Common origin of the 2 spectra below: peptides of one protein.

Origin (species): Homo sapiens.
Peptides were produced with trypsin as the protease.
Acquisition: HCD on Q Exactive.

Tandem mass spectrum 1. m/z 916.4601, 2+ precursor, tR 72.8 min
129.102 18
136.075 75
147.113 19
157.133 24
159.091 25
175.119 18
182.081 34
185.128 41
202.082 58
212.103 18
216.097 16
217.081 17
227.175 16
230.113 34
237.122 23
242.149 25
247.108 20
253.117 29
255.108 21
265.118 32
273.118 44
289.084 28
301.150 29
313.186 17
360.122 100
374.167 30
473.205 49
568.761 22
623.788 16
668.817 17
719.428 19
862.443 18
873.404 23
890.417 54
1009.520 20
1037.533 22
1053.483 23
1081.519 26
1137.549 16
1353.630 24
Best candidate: NSATSTTNLYTQALLAY
Match confidence: 99%
Peak labels:
182.081  y1
253.117  y2
202.082  b2
273.118  b3
374.167  b4
890.417  b9
1053.483  b10
1353.630  b13
255.108  b3-H2O
301.150  TQA internal
313.186  QAL internal
136.075  imm. Y

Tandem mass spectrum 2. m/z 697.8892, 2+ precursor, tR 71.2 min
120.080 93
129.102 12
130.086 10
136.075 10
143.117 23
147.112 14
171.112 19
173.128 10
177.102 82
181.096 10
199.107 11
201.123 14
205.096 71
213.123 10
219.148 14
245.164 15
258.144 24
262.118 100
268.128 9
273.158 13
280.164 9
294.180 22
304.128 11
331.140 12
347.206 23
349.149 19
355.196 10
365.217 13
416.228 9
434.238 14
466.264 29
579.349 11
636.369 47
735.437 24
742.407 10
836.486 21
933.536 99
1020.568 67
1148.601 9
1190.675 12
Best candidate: GFGLSPTVGLTAFK
Match confidence: 99%
Peak labels:
147.112  y1
294.180  y2
365.217  y3
466.264  y4
579.349  y5
636.369  y6
735.437  y7
836.486  y8
933.536  y9
1020.568  y10
1190.675  y12
205.096  b2
262.118  b3
129.102  y1-H2O
130.086  y1-NH3
347.206  y3-H2O
177.102  a2
143.117  GL-CO internal
171.112  GL internal
173.128  LS-CO internal
181.096  PT-H2O internal
199.107  PT internal
201.123  LS internal
258.144  GLS internal
355.196  GLSP internal
120.080  imm. F

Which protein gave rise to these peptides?
Alpha-2-macroglobulin-like protein 1 (A2ML1, A8K2U0).

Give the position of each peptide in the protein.
GFGLSPTVGLTAFK (775-788), NSATSTTNLYTQALLAY (1126-1142).

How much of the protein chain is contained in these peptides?
Together they cover 31 out of 1454 residues (2%).